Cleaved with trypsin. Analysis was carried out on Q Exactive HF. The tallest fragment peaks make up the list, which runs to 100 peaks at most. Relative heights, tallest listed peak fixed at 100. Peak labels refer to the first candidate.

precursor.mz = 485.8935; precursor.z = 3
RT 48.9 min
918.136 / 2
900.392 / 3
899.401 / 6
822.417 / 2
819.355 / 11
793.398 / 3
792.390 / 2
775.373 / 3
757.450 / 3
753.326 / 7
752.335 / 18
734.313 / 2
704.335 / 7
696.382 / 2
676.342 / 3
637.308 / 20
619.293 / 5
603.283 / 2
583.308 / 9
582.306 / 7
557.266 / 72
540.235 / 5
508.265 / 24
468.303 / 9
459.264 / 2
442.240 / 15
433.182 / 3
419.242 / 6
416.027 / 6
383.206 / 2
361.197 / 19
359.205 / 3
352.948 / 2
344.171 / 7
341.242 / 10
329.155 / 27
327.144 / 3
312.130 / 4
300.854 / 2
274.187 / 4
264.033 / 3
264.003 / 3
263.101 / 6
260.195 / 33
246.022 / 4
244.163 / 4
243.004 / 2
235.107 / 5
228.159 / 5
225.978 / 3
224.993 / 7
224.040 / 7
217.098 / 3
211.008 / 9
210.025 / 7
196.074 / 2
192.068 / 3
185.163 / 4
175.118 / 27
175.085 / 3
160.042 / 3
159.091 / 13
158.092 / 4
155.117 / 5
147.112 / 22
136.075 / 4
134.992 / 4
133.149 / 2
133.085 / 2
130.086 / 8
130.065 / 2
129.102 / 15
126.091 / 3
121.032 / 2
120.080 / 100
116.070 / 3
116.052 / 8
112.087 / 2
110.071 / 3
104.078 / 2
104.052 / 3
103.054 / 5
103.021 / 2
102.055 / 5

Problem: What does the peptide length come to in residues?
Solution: The peptide has 11 residues.

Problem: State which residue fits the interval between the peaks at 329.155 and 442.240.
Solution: The step is 113.085; leucine or isoleucine (L/I) has residue mass 113.084 and matches it.

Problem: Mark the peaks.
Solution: 120.08 -> immonium F; 557.27 -> b5+; 329.16 -> b3+; 175.12 -> y1+; 508.27 -> y3+; 637.31 -> y4+; 361.20 -> y2+; 752.34 -> y5+; 442.24 -> b4+; 159.09 -> immonium W; 819.36 -> b7+; 344.17 -> y2-NH3+; 704.34 -> b6+; 899.40 -> y6+; 263.10 -> int(DF); 102.06 -> immonium E; 619.29 -> y4-H2O+; 235.11 -> int(DF-CO); 540.24 -> b5-NH3+; 158.09 -> y1-NH3+; 312.13 -> b3-NH3+; 676.34 -> a6+; 112.09 -> immonium R-NH3

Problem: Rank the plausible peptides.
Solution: RGDLDFDEFWR (confident, 99%)